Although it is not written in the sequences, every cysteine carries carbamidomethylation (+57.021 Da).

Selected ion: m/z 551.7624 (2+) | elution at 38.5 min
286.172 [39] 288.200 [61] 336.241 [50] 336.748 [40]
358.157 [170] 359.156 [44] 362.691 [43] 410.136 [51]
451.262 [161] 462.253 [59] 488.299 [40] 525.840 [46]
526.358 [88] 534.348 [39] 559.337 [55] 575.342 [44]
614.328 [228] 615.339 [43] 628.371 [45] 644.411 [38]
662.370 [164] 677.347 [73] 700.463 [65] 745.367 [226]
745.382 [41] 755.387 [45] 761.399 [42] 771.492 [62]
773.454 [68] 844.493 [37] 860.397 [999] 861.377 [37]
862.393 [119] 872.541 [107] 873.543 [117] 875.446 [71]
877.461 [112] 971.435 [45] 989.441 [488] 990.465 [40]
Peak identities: 288.200 is y2 +IR, 451.262 is y3 +Y, 614.328 is y4 +Y, 745.367 is y5 +M, 860.397 is y6 +D, 989.441 is y7 +E, 358.157 is b3 +LED, 971.435 is y7-H2O, 410.136 is int. DMY
Candidate: LEDMYYIR
Confidence: very high
Elemental formula: C50H75N11O15S
Theoretical neutral mass: 1101.5165 Da
Explained intensity: 56%
Backbone bonds with an ion: 6 of 7
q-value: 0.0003
Source protein: Gelsolin-like domain-containing protein (NEF87_000666, A0ABY6HLJ2)
Location: 116-123
Protein's organism: Candidatus Lokiarchaeum
Residues whose order the peaks leave open: I7-R8

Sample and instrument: The sample was prepared from Candidatus Lokiarchaeum ossiferum. Mild formaldehyde crosslinking, detergent lysis, anti-Lokiactin or IgG magnetic-bead IP; on-bead LysC/trypsin digestion, C18 StageTips; nanoLC (Aurora C18, 60 min gradient) on timsTOF HT in DDA-PASEF mode; FragPipe label-free quantification. Recorded for this sample: material: formaldehyde-crosslinked cell lysate; treatment: anti-Lokiactin antibody pull-down; extract: immunoprecipitation, on-bead digest. The digestion used trypsin. These spectra were measured on timsTOF HT.